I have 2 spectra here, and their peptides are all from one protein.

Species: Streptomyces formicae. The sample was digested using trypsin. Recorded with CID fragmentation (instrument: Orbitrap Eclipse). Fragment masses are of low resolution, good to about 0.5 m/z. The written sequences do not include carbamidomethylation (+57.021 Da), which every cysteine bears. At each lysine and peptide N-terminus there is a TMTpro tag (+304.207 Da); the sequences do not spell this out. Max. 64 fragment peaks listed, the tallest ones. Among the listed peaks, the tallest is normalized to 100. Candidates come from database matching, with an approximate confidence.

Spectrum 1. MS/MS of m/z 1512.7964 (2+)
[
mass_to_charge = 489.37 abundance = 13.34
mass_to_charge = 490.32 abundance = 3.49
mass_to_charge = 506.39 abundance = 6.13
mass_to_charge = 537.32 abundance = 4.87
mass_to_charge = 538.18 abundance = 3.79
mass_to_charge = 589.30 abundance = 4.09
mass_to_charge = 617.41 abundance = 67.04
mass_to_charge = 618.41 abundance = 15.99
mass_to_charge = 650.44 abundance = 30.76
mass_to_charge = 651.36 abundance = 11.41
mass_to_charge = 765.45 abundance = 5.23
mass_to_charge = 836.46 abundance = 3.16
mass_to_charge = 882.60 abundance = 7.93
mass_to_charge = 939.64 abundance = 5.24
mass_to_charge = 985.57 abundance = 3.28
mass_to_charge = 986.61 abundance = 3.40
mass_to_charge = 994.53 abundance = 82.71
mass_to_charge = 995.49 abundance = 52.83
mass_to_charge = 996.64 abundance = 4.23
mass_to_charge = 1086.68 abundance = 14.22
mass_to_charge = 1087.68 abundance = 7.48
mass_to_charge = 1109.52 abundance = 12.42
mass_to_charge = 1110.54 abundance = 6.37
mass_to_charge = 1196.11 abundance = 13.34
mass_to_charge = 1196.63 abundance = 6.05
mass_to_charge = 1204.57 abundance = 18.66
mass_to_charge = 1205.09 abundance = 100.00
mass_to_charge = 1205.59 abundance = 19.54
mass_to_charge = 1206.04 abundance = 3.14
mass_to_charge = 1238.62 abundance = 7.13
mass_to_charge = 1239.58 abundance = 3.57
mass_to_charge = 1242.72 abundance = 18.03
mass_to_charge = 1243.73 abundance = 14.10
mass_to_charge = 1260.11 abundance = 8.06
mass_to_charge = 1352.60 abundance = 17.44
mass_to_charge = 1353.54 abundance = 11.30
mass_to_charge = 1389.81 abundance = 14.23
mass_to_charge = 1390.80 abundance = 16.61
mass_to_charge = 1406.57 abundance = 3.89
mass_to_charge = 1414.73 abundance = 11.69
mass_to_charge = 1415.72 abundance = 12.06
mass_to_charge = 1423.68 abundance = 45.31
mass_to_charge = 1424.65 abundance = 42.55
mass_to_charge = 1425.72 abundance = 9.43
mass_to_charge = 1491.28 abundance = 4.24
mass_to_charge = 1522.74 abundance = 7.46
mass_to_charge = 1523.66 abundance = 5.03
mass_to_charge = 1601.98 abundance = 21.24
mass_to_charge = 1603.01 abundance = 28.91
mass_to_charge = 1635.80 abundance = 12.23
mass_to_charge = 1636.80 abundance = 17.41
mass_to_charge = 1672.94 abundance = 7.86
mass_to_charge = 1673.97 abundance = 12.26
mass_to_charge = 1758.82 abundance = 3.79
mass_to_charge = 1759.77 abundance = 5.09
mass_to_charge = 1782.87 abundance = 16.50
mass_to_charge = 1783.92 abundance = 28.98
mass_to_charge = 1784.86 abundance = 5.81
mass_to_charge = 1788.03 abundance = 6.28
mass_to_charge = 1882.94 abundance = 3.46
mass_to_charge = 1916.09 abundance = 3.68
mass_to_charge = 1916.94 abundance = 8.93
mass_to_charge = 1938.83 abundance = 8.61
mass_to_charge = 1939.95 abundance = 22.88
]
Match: LAQPPAGFGVFLVANEDGTADIFTGGR
Chance of being right: 99%
Annotation: b2+ 489.37 | b2+ isotope 490.32 | y5+ 537.32 | a3+ 589.30 | b3+ 617.41 | b3+ isotope 618.41 | y6+ 650.44 | y6+ isotope 651.36 | y7+ 765.45 | y8+ 836.46 | b6+ 882.60 | b7+ 939.64 | y10+ 994.53 | y10+ isotope 995.49 | b8+ 1086.68 | b8+ isotope 1087.68 | y11+ 1109.52 | y11+ isotope 1110.54 | y24++ 1205.09 | y12+ 1238.62 | y12+ isotope 1239.58 | b10+ 1242.72 | b10+ isotope 1243.73 | y13+ 1352.60 | y13+ isotope 1353.54 | b11+ 1389.81 | y14-NH3+ 1406.57 | y14+ 1423.68 | y14+ isotope 1424.65 | y15+ 1522.74 | y15+ isotope 1523.66 | b13+ 1601.98 | y16+ 1635.80 | b14+ 1672.94 | y17+ 1782.87 | b16+ 1916.09

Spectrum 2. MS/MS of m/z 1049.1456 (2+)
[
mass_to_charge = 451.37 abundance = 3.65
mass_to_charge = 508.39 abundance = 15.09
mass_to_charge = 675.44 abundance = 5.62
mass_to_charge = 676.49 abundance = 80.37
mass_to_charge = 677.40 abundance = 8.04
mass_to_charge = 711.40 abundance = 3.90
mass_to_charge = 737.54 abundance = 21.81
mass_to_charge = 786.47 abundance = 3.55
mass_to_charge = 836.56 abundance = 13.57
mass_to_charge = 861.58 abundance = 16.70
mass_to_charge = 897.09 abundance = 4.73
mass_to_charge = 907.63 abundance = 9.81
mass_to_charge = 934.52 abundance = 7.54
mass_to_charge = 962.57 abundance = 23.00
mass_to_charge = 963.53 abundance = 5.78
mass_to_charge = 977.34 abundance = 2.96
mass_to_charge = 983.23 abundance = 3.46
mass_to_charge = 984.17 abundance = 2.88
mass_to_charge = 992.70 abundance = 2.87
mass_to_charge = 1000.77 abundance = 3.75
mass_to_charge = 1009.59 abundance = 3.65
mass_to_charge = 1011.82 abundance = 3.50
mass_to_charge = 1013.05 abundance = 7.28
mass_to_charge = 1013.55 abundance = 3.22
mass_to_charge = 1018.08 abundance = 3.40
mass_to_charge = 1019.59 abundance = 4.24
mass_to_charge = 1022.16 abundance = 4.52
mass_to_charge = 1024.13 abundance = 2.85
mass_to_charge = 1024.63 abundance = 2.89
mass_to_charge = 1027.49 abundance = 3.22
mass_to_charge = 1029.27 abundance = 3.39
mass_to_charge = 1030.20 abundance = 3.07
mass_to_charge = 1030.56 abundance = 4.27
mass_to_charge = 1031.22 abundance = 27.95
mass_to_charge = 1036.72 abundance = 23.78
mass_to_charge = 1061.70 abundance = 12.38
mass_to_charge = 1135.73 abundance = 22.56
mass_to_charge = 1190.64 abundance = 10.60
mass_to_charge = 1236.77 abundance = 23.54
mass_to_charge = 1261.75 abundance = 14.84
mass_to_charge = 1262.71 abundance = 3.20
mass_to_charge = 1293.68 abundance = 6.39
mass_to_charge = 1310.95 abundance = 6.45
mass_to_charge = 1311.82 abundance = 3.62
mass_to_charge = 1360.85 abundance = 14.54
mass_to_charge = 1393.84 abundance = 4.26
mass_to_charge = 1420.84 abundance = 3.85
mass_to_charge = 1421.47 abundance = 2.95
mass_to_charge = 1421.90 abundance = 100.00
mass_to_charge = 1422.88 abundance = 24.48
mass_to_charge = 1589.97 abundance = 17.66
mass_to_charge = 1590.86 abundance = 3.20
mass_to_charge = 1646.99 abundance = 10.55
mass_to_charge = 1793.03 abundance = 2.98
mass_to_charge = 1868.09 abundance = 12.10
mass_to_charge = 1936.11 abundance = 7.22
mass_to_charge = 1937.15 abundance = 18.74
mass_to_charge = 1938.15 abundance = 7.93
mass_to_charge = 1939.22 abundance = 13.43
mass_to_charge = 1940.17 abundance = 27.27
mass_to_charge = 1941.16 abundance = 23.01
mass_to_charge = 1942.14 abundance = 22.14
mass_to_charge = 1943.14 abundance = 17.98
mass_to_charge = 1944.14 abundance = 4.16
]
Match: KVAEVTGQPAGK
Chance of being right: 99%
Annotation: y1+ 451.37 | y2+ 508.39 | y4+ 676.49 | y4+ isotope 677.40 | b1+ 737.54 | y5-H2O+ 786.47 | b2+ 836.56 | y6+ 861.58 | b3+ 907.63 | y7+ 962.57 | y7+ isotope 963.53 | b4-NH3+ 1019.59 | b4+ 1036.72 | y8+ 1061.70 | b5+ 1135.73 | y9+ 1190.64 | b6+ 1236.77 | y10+ 1261.75 | y10+ isotope 1262.71 | b7+ 1293.68 | y11+ 1360.85 | a8+ 1393.84 | b8+ 1421.90 | b8+ isotope 1422.88 | b10+ 1589.97 | b10+ isotope 1590.86 | b11+ 1646.99

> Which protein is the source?
AAA ATPase forming ring-shaped complexes (arc, A0A291Q4L0).

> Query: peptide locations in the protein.
LAQPPAGFGVFLVANEDGTADIFTGGR (91-117), KVAEVTGQPAGK (293-304).

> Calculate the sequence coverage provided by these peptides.
Out of 588 residues, 39; that is 7%.